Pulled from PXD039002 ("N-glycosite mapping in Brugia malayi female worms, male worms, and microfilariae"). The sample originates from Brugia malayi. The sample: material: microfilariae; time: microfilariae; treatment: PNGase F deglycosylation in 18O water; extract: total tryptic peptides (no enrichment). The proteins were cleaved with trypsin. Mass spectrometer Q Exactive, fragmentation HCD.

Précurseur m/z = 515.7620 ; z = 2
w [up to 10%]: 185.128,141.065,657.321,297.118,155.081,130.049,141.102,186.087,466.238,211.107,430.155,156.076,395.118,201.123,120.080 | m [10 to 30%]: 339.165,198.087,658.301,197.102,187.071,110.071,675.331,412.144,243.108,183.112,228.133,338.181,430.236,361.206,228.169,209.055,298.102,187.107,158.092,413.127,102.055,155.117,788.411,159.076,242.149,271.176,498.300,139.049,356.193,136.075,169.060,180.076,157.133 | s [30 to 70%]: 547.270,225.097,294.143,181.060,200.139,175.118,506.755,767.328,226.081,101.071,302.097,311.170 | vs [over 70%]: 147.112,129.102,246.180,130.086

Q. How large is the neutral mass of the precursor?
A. Taking the proton mass 1.00728 off the m/z and then multiplying by 2 gives 1029.509 Da.

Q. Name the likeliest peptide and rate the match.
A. QNIQGEDVK
Est. probability: 99%

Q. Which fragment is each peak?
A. 147.112 is y1; 129.102 is y1-H2O; 246.180 is y2; 130.086 is y1-NH3; 547.270 is y5; 225.097 is b2-H2O; 200.139 is internal-NI-CO; 506.755 is precursor-H2O²⁺; 767.328 is b7-H2O; 226.081 is b2-NH3; 101.071 is a1; 302.097 is internal-GED; 339.165 is b3-NH3; 658.301 is y6-NH3; 187.071 is internal-GE; 675.331 is y6; 243.108 is b2; 228.133 is internal-NI; 338.181 is b3-H2O; 361.206 is y3; 228.169 is y2-H2O; 158.092 is internal-QG-CO; 102.055 is imm. E; 788.411 is y7; 159.076 is internal-GE-CO; 242.149 is internal-IQ; 356.193 is b3; 169.060 is internal-GE-H2O; 657.321 is y6-H2O; 186.087 is internal-QG; 466.238 is b4-H2O; 430.155 is internal-QGED